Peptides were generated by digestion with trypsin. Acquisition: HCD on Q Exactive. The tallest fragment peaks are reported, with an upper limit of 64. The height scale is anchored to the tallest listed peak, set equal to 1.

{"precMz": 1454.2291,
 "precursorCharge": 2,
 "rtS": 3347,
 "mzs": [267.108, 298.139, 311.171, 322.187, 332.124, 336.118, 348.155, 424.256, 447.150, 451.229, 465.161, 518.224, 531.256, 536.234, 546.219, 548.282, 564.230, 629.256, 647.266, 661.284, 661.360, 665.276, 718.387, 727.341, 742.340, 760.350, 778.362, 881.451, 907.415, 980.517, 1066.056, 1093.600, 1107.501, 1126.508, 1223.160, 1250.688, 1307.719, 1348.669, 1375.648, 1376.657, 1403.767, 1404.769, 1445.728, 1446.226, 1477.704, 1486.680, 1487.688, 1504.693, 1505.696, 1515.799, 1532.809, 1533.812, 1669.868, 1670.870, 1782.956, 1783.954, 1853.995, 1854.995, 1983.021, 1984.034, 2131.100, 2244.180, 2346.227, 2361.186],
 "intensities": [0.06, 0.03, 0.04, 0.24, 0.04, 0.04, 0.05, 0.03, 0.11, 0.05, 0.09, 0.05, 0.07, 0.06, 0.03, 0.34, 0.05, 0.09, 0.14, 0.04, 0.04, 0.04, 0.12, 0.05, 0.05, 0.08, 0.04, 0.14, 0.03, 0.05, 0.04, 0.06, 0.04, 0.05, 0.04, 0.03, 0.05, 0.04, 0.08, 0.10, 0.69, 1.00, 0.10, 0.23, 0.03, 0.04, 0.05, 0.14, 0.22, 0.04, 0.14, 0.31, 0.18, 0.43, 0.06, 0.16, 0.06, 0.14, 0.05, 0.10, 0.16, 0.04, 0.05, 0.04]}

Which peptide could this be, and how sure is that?
1. EGYDVTIFEALHEPGGVLVYGIPEFR | 99%

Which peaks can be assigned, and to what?
y(13) isotope = 1404.769, y(13) = 1403.767, y(4) = 548.282, y(2) = 322.187, prec-NH3^2+ isotope = 1446.226, b(13) isotope = 1505.696, y(15) = 1669.868, b(13) = 1504.693, y(14) = 1532.809, b(6)-H2O = 647.266, y(7) = 881.451, y(6) = 718.387, b(4)-H2O = 447.150, b(12) isotope = 1376.657, y(18) isotope = 1984.034, prec-NH3^2+ = 1445.728, b(4) = 465.161, b(12) = 1375.648, b(7)-H2O = 760.350, y(4)-NH3 = 531.256, y(16) = 1782.956, y(9) = 1093.600, internal HE = 267.108, y(17) = 1853.995, a(5) = 536.234, y(8) = 980.517, y(3) = 451.229, internal FEA = 348.155, y(18) = 1983.021, b(13)-H2O isotope = 1487.688, b(5) = 564.230, b(7) = 778.362, y(5) = 661.360, b(6) = 665.276, b(3)-H2O = 332.124, internal GYD = 336.118, b(10)-H2O = 1107.501, internal PGGV = 311.171, b(13)-H2O = 1486.680, b(5)-H2O = 546.219, internal PGGVL = 424.256, b(8)-H2O = 907.415

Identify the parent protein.
Sulfide dehydrogenase (Flavoprotein) subunit SudA (SAMN05660923_01988, A0A1H3A538, Tepidimicrobium xylanilyticum), residues 160 to 185.